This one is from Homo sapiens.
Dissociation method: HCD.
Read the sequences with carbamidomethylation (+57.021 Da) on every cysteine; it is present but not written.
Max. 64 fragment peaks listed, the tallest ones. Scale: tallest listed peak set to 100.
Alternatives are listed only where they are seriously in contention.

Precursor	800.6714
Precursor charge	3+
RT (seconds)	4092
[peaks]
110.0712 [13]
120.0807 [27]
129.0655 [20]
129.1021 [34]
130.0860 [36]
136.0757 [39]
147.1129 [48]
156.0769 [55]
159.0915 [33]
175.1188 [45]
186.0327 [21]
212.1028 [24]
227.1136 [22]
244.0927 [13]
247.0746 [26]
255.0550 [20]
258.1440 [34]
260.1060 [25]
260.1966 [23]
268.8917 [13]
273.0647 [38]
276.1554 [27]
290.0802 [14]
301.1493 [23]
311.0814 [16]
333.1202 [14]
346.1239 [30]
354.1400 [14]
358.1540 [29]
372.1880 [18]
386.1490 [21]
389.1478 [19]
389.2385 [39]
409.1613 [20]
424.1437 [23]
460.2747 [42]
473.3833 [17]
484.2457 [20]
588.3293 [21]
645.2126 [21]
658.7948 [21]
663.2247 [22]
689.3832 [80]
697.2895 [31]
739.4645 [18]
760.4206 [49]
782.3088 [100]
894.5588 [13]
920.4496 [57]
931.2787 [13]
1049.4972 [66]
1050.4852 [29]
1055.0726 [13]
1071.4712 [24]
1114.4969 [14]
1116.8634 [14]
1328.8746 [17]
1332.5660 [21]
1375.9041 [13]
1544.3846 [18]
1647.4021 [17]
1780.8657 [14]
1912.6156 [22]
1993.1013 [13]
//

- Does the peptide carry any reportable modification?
  No modification to report.

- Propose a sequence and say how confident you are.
  1) ADMSEEMQQDSVECATQALEK (99%)

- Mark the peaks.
  147.1129 y1+; 276.1554 y2+; 389.2385 y3+; 460.2747 y4+; 588.3293 y5+; 689.3832 y6+; 760.4206 y7+; 920.4496 y8+; 1049.4972 y9+; 663.2247 b6+; 129.1021 y1-H2O+; 130.0860 y1-NH3+; 258.1440 y2-H2O+; 645.2126 b6-H2O+; 301.1493 int(ATQ); 333.1202 int(CAT); 346.1239 int(SEE); 372.1880 int(ATQA); 389.1478 int(EMQ)

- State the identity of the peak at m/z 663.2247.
  At m/z 663.2247: b6+, corresponding to the first 6 residues (ADMSEE), charge 1+.

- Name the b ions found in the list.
  b6.

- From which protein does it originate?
  Dynein light chain 1, cytoplasmic (DYNLL1, P63167), residues 11 to 31.

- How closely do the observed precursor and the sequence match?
  The calculated m/z equals 800.6715; accordingly, the error equals -0.1 ppm.